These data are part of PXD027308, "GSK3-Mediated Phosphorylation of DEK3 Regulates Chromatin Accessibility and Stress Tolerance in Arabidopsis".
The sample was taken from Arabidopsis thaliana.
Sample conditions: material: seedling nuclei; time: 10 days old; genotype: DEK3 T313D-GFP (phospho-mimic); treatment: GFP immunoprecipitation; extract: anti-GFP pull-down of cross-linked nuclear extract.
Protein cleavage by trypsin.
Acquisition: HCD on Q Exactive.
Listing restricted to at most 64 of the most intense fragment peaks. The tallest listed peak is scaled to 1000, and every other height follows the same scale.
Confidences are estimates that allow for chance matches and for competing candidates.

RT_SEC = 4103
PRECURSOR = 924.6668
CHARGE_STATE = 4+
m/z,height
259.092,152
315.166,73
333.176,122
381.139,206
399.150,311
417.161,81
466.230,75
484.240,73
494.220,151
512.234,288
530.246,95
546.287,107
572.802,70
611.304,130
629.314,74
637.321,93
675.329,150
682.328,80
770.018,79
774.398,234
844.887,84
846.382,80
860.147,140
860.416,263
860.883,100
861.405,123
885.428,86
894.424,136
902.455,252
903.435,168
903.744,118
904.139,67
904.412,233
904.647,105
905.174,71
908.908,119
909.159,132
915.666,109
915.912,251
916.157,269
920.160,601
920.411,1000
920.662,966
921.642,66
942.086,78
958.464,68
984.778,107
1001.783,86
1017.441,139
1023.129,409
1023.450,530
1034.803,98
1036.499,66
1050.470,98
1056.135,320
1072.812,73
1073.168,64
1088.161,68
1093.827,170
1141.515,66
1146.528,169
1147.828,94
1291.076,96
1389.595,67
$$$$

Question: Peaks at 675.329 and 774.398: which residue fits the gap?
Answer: A residue mass of 99.068, that of valine (V), matches the observed gap of 99.069.

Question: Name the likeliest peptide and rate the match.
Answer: EEGTLVDEDKGTDM(ox)DEKVENGDENKQVENVEGK
Probability correct: 99%

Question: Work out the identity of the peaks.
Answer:
* 920.411 = precursor-NH3++++
* 920.662 = precursor-NH3++++ iso1
* 920.160 = precursor-H2O++++
* 1056.135 = y28+++
* 399.150 = b4-H2O
* 512.234 = b5-H2O
* 902.455 = y8
* 774.398 = y7
* 1093.827 = y29+++
* 1146.528 = y31+++
* 259.092 = b2
* 675.329 = y6
* 860.147 = y31++++
* 894.424 = y16++
* 611.304 = b6-H2O
* 333.176 = y3
* 546.287 = y5
* 984.778 = y26+++
* 530.246 = b5
* 637.321 = y11++
* 885.428 = y8-NH3
* 844.887 = y15++
* 417.161 = b4
* 682.328 = y18+++
* 629.314 = b6
* 315.166 = y3-H2O
* 572.802 = y10++
* 958.464 = y17++
* 1389.595 = b13